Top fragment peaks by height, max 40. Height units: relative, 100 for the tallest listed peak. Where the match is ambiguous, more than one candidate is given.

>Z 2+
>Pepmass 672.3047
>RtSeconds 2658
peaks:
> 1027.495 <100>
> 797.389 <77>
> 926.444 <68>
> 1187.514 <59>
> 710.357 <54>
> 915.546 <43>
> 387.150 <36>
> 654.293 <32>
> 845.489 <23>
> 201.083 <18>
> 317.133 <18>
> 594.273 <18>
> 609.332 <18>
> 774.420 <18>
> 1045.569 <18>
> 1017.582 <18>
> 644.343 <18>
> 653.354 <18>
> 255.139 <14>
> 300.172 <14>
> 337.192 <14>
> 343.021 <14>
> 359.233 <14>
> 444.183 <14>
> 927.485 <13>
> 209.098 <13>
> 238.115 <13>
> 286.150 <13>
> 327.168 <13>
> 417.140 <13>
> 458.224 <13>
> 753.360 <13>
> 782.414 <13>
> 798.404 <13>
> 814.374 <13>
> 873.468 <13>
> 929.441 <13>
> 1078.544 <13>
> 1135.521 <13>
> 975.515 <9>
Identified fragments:
317.13 b3
359.23 y3
594.27 y10^2
653.35 y5
710.36 y6
797.39 y7
926.44 y8
1027.50 y9
1187.51 y10
First choice: GVC(cam)TESGMYALR (0.99)
Molecular formula: C55H90N16O19S2
Intensity explained: 45%
Bond coverage: 7 of 11
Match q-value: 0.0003
Stretches of unproven order: G1-V2, M8-Y9, A10-R12

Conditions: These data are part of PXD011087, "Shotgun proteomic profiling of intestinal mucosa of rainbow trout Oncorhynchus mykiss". Species sampled: Oncorhynchus mykiss. Recorded for this sample: material: posterior intestinal mucosa; treatment: Yersinia ruckeri biotype 2 (A7959-11) bath exposure; time: 3 days post exposure; extract: FASP tryptic digest. Peptides were produced with trypsin as the protease. Source instrument: TripleTOF 5600.